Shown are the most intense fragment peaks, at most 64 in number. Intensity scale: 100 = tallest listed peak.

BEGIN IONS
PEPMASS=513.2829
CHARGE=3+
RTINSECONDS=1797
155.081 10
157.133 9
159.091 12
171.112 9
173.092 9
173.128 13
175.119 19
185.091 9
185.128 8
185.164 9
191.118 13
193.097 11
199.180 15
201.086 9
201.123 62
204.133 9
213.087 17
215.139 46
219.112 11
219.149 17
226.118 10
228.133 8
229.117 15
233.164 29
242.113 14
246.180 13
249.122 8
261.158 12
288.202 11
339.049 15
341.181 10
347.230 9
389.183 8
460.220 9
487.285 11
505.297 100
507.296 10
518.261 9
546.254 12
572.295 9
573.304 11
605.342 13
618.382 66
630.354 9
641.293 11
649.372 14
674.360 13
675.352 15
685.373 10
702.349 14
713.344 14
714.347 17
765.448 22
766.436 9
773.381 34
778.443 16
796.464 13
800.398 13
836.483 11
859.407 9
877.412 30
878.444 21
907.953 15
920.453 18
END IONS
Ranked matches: {"MKEIAEAFLGTTVK": "very high"}
Mods: none; Elemental formula: C69H116N16O21S; Calculated mass: 1536.8222 Da; Precursor mass error: +3.1 ppm; Backbone bonds with an ion: 8 of 13; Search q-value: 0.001; Order not shown by the fragments: M1-E3, I4-A5, G10-T11, V13-K14
Fragment assignments:
y_2 246.180
y_3 347.230
b_3 389.183
y_5-H2O 487.285
y_5 505.297
b_5 573.304
y_6 618.382
b_6 702.349
y_7 765.448
b_7 773.381
y_8 836.483
b_8 920.453

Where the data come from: Sample source (organism): Nicotiana benthamiana. Recorded for this sample: material: leaf; treatment: vehicle (DMSO). The proteins had been digested by trypsin. The instrument was Q Exactive, and the fragmentation method was HCD.